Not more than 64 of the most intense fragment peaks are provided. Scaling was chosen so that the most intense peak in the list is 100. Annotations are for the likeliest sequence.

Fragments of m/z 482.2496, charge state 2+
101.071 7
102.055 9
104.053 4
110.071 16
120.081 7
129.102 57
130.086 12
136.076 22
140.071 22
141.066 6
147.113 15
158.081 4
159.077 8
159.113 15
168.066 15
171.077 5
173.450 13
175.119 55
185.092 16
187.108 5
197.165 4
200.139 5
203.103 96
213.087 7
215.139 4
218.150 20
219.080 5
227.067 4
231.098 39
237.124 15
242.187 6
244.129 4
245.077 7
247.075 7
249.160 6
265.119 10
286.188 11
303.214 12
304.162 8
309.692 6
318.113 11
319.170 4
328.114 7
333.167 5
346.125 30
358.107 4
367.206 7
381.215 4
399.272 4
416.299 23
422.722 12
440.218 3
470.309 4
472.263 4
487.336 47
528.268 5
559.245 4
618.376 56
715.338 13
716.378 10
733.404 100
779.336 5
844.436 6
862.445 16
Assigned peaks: 175.119 [y1], 303.214 [y2], 416.299 [y3], 487.336 [y4], 618.376 [y5], 309.692 [y5^2+], 733.404 [y6], 367.206 [y6^2+], 862.445 [y7], 231.098 [b2], 346.125 [b3], 286.188 [y2-NH3], 399.272 [y3-NH3], 470.309 [y4-NH3], 716.378 [y6-NH3], 844.436 [y7-H2O], 422.722 [y7-H2O^2+], 213.087 [b2-H2O], 328.114 [b3-H2O], 203.103 [a2], 219.080 [int DM-CO], 227.067 [int ED-H2O], 242.187 [int LK], 245.077 [int ED], 247.075 [int DM], 318.113 [int DMA], 102.055 [imm. E], 104.053 [imm. M]
Peptide: TEDMALKR, probability 99%
Modifications: none
Monoisotopic mass: 962.4855 Da
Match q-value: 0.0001
Source protein: Transcriptional regulator, MarR family (HMPREF0397_0330, D5RAU5)
Stretches of unproven order: none

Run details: The sample material stems from Fusobacterium nucleatum subsp. nucleatum ATCC 23726. Recorded for this sample: strain: ATCC 23726; material: cells; genome: NZ_CP028109.1. Cleaved with trypsin. Which instrument and fragmentation? Orbitrap Fusion and HCD.